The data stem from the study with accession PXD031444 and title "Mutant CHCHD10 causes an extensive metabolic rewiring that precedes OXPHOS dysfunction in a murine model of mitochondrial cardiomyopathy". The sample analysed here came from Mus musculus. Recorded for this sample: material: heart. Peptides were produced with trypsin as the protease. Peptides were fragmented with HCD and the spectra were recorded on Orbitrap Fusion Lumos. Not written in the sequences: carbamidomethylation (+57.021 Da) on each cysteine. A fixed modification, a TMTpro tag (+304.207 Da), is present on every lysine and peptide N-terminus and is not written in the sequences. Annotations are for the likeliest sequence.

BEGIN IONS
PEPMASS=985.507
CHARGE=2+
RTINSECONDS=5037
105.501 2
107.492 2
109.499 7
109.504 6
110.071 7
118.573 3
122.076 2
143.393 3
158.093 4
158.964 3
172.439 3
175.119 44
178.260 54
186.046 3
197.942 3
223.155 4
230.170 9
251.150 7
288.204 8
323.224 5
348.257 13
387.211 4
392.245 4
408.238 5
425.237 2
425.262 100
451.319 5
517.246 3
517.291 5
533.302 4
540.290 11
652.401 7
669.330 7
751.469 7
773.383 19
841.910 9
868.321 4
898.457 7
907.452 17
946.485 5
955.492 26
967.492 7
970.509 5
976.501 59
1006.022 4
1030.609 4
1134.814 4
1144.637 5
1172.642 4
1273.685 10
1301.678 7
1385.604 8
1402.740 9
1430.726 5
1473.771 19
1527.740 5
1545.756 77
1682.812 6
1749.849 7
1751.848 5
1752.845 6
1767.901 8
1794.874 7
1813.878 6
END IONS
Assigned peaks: 110.071: imm H; 158.093: y1-NH3; 175.119: y1; 223.155: int. HL-CO; 251.150: int. HL; 288.204: y2; 392.245: b1; 408.238: y3-NH3; 425.262: y3; 540.290: y4; 652.401: b3; 669.330: y5; 751.469: b4; 841.910: b11++; 898.457: b12++; 976.501: p-H2O++; 1273.685: a8; 1301.678: b8; 1402.740: a9; 1430.726: b9; 1527.740: b10-H2O; 1545.756: b10; 1682.812: b11
ID: SFLVWVNEEDHLR + a sodium ion in place of a proton (+21.982 Da) (site open)
Match confidence: strong
Source protein: Creatine kinase M-type (Ckm, P07310); Location: 224-236; Protein's organism: Mus musculus